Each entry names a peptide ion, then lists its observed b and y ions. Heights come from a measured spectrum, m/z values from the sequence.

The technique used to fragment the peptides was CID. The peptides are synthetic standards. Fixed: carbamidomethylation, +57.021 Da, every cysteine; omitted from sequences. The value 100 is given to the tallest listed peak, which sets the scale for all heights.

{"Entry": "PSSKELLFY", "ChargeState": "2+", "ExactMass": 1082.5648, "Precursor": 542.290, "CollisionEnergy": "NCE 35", "peaks": {"182.081": [22, "y1"], "185.092": [5, "b2"], "329.150": [79, "y2"], "378.219": [5, "b7(2+)"], "400.219": [9, "b4"], "442.234": [28, "y3"], "451.753": [93, "b8(2+)"], "529.262": [9, "b5"], "642.346": [29, "b6"], "755.430": [100, "b7"], "812.455": [3, "y6"], "899.487": [26, "y7"], "902.498": [60, "b8"], "986.519": [17, "y8"]}}

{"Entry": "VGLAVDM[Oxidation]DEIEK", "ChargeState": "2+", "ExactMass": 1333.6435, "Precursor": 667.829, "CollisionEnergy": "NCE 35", "peaks": {"270.181": [8, "b3"], "276.155": [6, "y2"], "341.218": [21, "b4"], "389.239": [7, "y3"], "390.676": [3, "y6(2+)"], "440.287": [14, "b5"], "448.189": [3, "y7(2+)"], "497.724": [4, "y8(2+)"], "518.282": [9, "y4"], "533.242": [14, "y9(2+)"], "555.314": [10, "b6"], "589.784": [26, "y10(2+)"], "618.295": [18, "y11(2+)"], "633.309": [13, "y5"], "702.349": [5, "b7"], "780.344": [20, "y6"], "817.376": [13, "b8"], "895.371": [100, "y7"], "946.419": [5, "b9"], "994.440": [65, "y8"], "1059.503": [10, "b10"], "1065.477": [43, "y9"], "1178.561": [2, "y10"], "1188.545": [9, "b11"], "1235.582": [3, "y11"]}}

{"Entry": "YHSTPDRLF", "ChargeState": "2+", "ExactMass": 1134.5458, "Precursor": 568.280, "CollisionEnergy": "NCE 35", "peaks": {"166.086": [2, "y1"], "301.130": [79, "b2"], "351.148": [2, "b6(2+)"], "388.162": [11, "b3"], "429.199": [2, "b7(2+)"], "435.271": [6, "y3"], "485.741": [24, "b8(2+)"], "486.749": [23, "y8(2+)"], "489.209": [5, "b4"], "550.298": [83, "y4"], "647.351": [25, "y5"], "701.289": [3, "b6"], "748.399": [25, "y6"], "835.431": [100, "y7"]}}

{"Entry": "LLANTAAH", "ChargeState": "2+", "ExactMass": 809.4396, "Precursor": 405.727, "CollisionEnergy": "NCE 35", "peaks": {"156.077": [15, "y1"], "200.103": [4, "y4(2+)"], "227.175": [42, "b2"], "298.213": [10, "b3"], "349.185": [4, "y7(2+)"], "399.199": [15, "y4"], "513.242": [12, "y5"], "584.279": [100, "y6"], "655.377": [6, "b7"], "697.363": [5, "y7"]}}

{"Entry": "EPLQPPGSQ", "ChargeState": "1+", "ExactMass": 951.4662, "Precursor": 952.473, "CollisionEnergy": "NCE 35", "peaks": {"388.183": [6, "y4"], "468.245": [3, "b4"], "485.235": [100, "y5"], "565.298": [1, "b5"], "613.294": [4, "y6"], "726.378": [2, "y7"], "806.404": [4, "b8"]}}

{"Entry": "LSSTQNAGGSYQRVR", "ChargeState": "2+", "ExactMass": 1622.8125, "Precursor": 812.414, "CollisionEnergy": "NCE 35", "peaks": {"274.187": [10, "y2"], "288.155": [10, "b3"], "389.203": [10, "b4"], "430.288": [10, "y3"], "461.746": [10, "y8(2+)"], "497.265": [52, "y9(2+)"], "517.262": [14, "b5"], "554.286": [29, "y10(2+)"], "558.347": [14, "y4"], "618.316": [29, "y11(2+)"], "631.305": [14, "b6"], "668.839": [43, "y12(2+)"], "675.823": [10, "b13(2+)"], "702.342": [19, "b7"], "712.355": [71, "y13(2+)"], "721.410": [24, "y5"], "725.358": [14, "b14(2+)"], "755.871": [52, "y14(2+)"], "759.363": [57, "b8"], "865.464": [14, "y7"], "922.485": [43, "y8"], "993.522": [19, "y9"], "1066.480": [38, "b11"], "1107.565": [14, "y10"], "1235.624": [10, "y11"], "1350.640": [48, "b13"], "1449.708": [100, "b14"]}}

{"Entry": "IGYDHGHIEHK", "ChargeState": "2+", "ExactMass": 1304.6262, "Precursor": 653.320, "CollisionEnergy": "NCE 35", "peaks": {"284.172": [19, "y2"], "334.176": [5, "b3"], "390.675": [12, "b7(2+)"], "413.214": [14, "y3"], "429.222": [21, "y7(2+)"], "447.217": [5, "b8(2+)"], "449.203": [71, "b4"], "486.736": [7, "y8(2+)"], "526.298": [17, "y4"], "568.268": [24, "y9(2+)"], "580.268": [45, "b10(2+)"], "586.262": [38, "b5"], "596.778": [45, "y10(2+)"], "663.357": [12, "y5"], "720.379": [33, "y6"], "780.342": [19, "b7"], "857.438": [100, "y7"], "893.426": [33, "b8"], "972.465": [10, "y8"], "1022.469": [76, "b9"], "1135.528": [2, "y9"], "1159.528": [21, "b10"], "1192.549": [5, "y10"]}}

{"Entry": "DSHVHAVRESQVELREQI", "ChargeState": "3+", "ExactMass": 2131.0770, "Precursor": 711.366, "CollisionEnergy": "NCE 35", "peaks": {"324.148": [2, "b6(2+)"], "340.125": [14, "b3"], "439.194": [10, "b4"], "451.733": [1, "b8(2+)"], "516.255": [2, "b9(2+)"], "545.304": [3, "y4"], "559.771": [2, "b10(2+)"], "576.253": [6, "b5"], "615.820": [2, "y10(2+)"], "623.800": [7, "b11(2+)"], "647.290": [6, "b6"], "658.388": [17, "y5"], "673.334": [76, "b12(2+)"], "693.870": [7, "y11(2+)"], "737.855": [7, "b13(2+)"], "743.405": [11, "y12(2+)"], "746.358": [3, "b7"], "778.923": [48, "y13(2+)"], "787.431": [10, "y6"], "794.397": [3, "b14(2+)"], "847.453": [100, "y14(2+)"], "872.448": [2, "b15(2+)"], "886.499": [9, "y7"], "896.987": [38, "y15(2+)"], "936.969": [2, "b16(2+)"], "965.516": [3, "y16(2+)"], "1000.998": [6, "b17(2+)"], "1014.558": [2, "y8"], "1101.590": [2, "y9"], "1230.632": [1, "y10"]}}

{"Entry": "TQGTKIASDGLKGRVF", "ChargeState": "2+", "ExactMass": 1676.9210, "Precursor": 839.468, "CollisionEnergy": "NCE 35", "peaks": {"287.135": [2, "b3"], "388.183": [4, "b4"], "421.256": [3, "y3"], "478.277": [20, "y4"], "480.243": [3, "b10(2+)"], "516.278": [6, "b5"], "600.833": [3, "b12(2+)"], "606.372": [13, "y5"], "629.362": [16, "b6"], "645.880": [8, "y12(2+)"], "696.404": [5, "y13(2+)"], "700.399": [13, "b7"], "707.394": [28, "b14(2+)"], "719.456": [4, "y6"], "724.915": [40, "y14(2+)"], "756.928": [62, "b15(2+)"], "776.478": [100, "y7"], "787.431": [7, "b8"], "788.944": [4, "y15(2+)"], "891.505": [12, "y8"], "902.458": [44, "b9"], "978.537": [22, "y9"], "1049.574": [58, "y10"], "1072.563": [6, "b11"], "1162.658": [32, "y11"], "1200.658": [12, "b12"], "1257.680": [1, "b13"], "1290.753": [7, "y12"], "1448.822": [7, "y14"]}}

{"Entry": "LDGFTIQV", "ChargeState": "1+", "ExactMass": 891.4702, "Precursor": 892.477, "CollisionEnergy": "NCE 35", "peaks": {"359.229": [5, "y3"], "433.208": [2, "b4"], "460.277": [6, "y4"], "534.256": [24, "b5"], "607.345": [2, "y5"], "647.340": [100, "b6"], "664.366": [10, "y6"], "775.398": [83, "b7"]}}

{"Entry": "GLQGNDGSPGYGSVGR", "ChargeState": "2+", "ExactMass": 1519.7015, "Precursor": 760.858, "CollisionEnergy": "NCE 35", "peaks": {"232.140": [3, "y2"], "299.171": [1, "b3"], "331.209": [2, "y3"], "418.241": [4, "y4"], "475.262": [18, "y5"], "585.263": [7, "b6"], "638.326": [4, "y6"], "642.284": [1, "b7"], "675.805": [31, "y14(2+)"], "695.347": [9, "y7"], "729.316": [21, "b8"], "792.400": [100, "y8"], "879.432": [8, "y9"], "883.390": [1, "b10"], "936.453": [20, "y10"], "1046.454": [6, "b11"], "1051.480": [8, "y11"], "1103.475": [3, "b12"], "1165.523": [5, "y12"], "1190.507": [2, "b13"], "1222.545": [13, "y13"], "1289.576": [5, "b14"], "1346.597": [2, "b15"]}}

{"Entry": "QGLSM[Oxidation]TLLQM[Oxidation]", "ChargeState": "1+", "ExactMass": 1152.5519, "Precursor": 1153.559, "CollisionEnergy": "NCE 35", "peaks": {"407.196": [6, "y3"], "520.280": [9, "y4"], "621.328": [7, "y5"], "634.286": [8, "b6"], "747.371": [15, "b7"], "768.363": [7, "y6"], "855.395": [9, "y7"], "860.455": [26, "b8"], "968.479": [3, "y8"], "988.513": [100, "b9"], "1025.501": [5, "y9"]}}

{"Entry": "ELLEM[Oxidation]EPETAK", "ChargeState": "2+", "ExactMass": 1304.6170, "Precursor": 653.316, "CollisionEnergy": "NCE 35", "peaks": {"218.150": [6, "y2"], "243.134": [18, "b2"], "319.198": [14, "y3"], "337.671": [17, "y6(2+)"], "356.218": [5, "b3"], "411.189": [2, "y7(2+)"], "448.240": [4, "y4"], "475.710": [33, "y8(2+)"], "485.261": [5, "b4"], "532.252": [100, "y9(2+)"], "545.293": [98, "y5"], "588.794": [4, "y10(2+)"], "632.296": [8, "b5"], "674.336": [57, "y6"], "761.339": [10, "b6"], "821.371": [78, "y7"], "950.414": [52, "y8"], "987.434": [5, "b8"], "1063.498": [22, "y9"], "1088.482": [4, "b9"], "1159.519": [8, "b10"]}}

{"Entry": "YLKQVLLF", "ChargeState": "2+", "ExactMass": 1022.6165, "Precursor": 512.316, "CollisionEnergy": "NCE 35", "peaks": {"166.086": [51, "y1"], "277.155": [19, "b2"], "279.170": [47, "y2"], "316.692": [1, "b5(2+)"], "373.234": [14, "b6(2+)"], "392.254": [9, "y3"], "405.250": [7, "b3"], "429.776": [96, "b7(2+)"], "491.323": [3, "y4"], "533.308": [2, "b4"], "619.381": [3, "y5"], "632.377": [17, "b5"], "745.461": [63, "b6"], "747.476": [43, "y6"], "858.545": [100, "b7"], "860.560": [4, "y7"]}}